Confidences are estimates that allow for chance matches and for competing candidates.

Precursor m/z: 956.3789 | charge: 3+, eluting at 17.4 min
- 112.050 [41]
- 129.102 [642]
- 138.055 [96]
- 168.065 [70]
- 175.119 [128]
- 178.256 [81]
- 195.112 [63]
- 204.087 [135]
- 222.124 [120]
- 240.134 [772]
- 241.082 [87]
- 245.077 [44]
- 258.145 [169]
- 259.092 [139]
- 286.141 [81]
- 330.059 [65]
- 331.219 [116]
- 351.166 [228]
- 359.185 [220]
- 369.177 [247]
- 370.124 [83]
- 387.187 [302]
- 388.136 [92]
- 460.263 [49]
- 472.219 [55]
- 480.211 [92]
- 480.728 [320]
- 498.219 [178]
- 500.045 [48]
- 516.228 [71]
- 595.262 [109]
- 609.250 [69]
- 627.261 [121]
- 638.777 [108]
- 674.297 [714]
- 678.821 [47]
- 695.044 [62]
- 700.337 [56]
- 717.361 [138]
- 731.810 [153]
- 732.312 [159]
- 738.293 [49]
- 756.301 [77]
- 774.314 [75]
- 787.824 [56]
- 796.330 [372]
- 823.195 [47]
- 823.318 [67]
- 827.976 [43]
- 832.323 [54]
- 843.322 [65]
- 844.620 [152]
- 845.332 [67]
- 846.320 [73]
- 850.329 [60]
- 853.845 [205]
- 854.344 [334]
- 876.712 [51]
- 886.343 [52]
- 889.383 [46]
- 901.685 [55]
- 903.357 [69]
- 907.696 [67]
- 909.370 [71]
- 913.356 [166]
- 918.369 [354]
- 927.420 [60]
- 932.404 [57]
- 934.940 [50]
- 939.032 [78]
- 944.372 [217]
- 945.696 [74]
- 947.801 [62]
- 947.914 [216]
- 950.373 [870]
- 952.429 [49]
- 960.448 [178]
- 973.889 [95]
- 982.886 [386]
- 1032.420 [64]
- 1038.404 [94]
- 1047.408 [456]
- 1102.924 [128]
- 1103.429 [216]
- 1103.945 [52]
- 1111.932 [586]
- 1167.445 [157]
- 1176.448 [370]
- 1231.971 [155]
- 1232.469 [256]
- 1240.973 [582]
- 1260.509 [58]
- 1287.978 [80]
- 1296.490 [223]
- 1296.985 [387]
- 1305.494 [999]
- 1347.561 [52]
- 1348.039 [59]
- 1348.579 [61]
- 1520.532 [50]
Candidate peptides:
- EKEEEEEEEDEDASGGDQDQEERR, probability 99%
Mods: none
Elemental formula: C109H167N33O58
Theoretical neutral mass: 2866.1133 Da
Error: +0.6 ppm
Taxon: Mus musculus
Order not fixed by the main ion series: E1-K2, G15-D17, Q18-D19, Q20-E21
Ion assignments: y1 175.12 | y3-NH3 2+ 222.12 | b2-H2O 240.13 | int. EE-H2O 241.08 | int. ED 245.08 | b2 258.15 | int. EE 259.09 | y2 331.22 | y5 2+ 359.19 | b3-H2O 369.18 | int. EEE-H2O 370.12 | b3 387.19 | int. EEE 388.14 | y3 460.26 | y7-NH3 2+ 472.22 | y7 2+ 480.73 | b4-H2O 498.22 | b4 516.23 | y10 2+ 595.26 | b5-H2O 627.26 | y11 2+ 638.78 | y12 2+ 674.30 | y5-NH3 700.34 | y5 717.36 | y13 2+ 731.81 | y13 2+ M+1 732.31 | b6-H2O 756.30 | b6 774.31 | y14-NH3 2+ 787.82 | y14 2+ 796.33 | y15-NH3 2+ 845.33 | y15 2+ 853.85 | y15 2+ M+1 854.34 | b7 903.36 | y16 2+ 918.37 | precursor-H2O 3+ 950.37 | y7 960.45 | y17-H2O 2+ 973.89 | y17 2+ 982.89 | y18-H2O 2+ 1038.40 | y18 2+ 1047.41 | y19-H2O 2+ 1102.92 | y19-H2O 2+ M+1 1103.43 | y19 2+ 1111.93 | y20-H2O 2+ 1167.45 | y20 2+ 1176.45 | y21-H2O 2+ 1231.97 | y21-NH3 2+ 1232.47 | y21 2+ 1240.97 | y22-H2O 2+ 1296.49 | y22-NH3 2+ 1296.99 | y22 2+ 1305.49 | b12 1520.53

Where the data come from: The sample under study is from Mus musculus. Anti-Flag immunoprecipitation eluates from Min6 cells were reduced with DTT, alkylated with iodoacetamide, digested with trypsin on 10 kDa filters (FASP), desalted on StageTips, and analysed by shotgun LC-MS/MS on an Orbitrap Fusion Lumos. Recorded for this sample: strain: Min6; material: pancreatic beta cell line cells; treatment: anti-Flag pull-down; extract: Flag immunoprecipitation eluate. Proteins were proteolysed with trypsin. The spectra come from Orbitrap Fusion Lumos, and fragmentation was by HCD.